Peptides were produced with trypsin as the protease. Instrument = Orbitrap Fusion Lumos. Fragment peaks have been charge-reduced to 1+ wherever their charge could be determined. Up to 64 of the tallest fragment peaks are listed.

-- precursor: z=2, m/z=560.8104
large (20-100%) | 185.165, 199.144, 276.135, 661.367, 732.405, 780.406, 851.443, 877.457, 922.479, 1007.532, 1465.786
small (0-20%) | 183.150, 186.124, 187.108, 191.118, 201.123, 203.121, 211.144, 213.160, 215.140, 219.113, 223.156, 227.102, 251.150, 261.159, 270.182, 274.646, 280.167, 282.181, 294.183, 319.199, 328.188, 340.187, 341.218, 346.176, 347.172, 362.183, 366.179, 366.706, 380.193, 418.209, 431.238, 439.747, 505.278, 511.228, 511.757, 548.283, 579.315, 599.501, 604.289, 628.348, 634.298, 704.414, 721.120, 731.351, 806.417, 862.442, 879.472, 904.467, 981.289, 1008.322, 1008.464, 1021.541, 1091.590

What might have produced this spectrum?
VVAAFQWATK
How sure: 99%

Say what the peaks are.
b2 at 199.144 | b3 at 270.182 | y3 at 319.199 | b4 at 341.218 | internal AFQ at 347.172 | internal AAFQ at 418.209 | y4 at 505.278 | y6 at 780.406 | y7 at 851.443 | y8-H2O at 904.467 | y8 at 922.479 | y9 at 1021.541

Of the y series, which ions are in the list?
y3, y4, y6, y7, y8 and y9.

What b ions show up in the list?
b2, b3 and b4.